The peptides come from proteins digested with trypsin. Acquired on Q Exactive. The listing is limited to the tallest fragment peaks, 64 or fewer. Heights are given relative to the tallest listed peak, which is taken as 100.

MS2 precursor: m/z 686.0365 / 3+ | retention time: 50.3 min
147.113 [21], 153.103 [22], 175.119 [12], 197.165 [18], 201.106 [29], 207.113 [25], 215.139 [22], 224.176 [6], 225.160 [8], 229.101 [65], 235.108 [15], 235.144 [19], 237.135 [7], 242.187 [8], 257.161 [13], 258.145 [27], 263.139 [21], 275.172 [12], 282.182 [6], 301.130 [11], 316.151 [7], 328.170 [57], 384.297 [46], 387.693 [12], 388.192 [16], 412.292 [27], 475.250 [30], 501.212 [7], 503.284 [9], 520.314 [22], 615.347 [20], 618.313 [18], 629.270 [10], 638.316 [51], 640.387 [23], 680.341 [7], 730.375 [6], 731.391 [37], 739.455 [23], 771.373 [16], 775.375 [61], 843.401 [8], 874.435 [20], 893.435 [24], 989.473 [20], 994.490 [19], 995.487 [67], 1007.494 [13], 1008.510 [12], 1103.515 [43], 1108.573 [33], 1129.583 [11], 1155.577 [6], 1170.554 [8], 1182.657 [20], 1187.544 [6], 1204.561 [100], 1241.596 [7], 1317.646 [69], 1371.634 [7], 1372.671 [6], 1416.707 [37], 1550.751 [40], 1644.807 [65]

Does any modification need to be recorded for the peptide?
Negative.

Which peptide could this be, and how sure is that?
  KLGIPMVLTNDVHYAEQK: secure

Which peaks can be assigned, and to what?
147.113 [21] y1, 153.103 [22] unknown, 175.119 [12] unknown, 197.165 [18] unknown, 201.106 [29] PM-28 internal, 207.113 [25] YA-28 internal, 215.139 [22] LT internal, 224.176 [6] b2-18, 225.160 [8] b2-17, 229.101 [65] PM internal, 235.108 [15] YA internal, 235.144 [19] unknown, 237.135 [7] VH internal, 242.187 [8] b2, 257.161 [13] y2-18, 258.145 [27] y2-17, 263.139 [21] unknown, 275.172 [12] y2, 282.182 [6] b3-17, 301.130 [11] HY internal, 316.151 [7] unknown, 328.170 [57] PMV internal, 384.297 [46] a4, 387.693 [12] unknown, 388.192 [16] y6^2, 412.292 [27] b4, 475.250 [30] y4, 501.212 [7] HYAE internal, 503.284 [9] unknown, 520.314 [22] unknown, 615.347 [20] unknown, 618.313 [18] unknown, 629.270 [10] unknown, 638.316 [51] y5, 640.387 [23] b6, 680.341 [7] unknown, 730.375 [6] unknown, 731.391 [37] unknown, 739.455 [23] b7, 771.373 [16] unknown, 775.375 [61] y6, 843.401 [8] unknown, 874.435 [20] y7, 893.435 [24] unknown, 989.473 [20] y8, 994.490 [19] unknown, 995.487 [67] unknown, 1007.494 [13] unknown, 1008.510 [12] unknown, 1103.515 [43] y9, 1108.573 [33] unknown, 1129.583 [11] unknown, 1155.577 [6] unknown, 1170.554 [8] unknown, 1182.657 [20] b11, 1187.544 [6] y10-17, 1204.561 [100] y10, 1241.596 [7] unknown, 1317.646 [69] y11, 1371.634 [7] unknown, 1372.671 [6] unknown, 1416.707 [37] y12, 1550.751 [40] unknown, 1644.807 [65] y14
Probably mixed in: VYITYDITPER, charge 2, m/z 685.36; its peaks: 175.119 y1 | 263.139 b2 | 615.347 y5 | 730.375 y6 | 893.435 y7 | 994.490 y8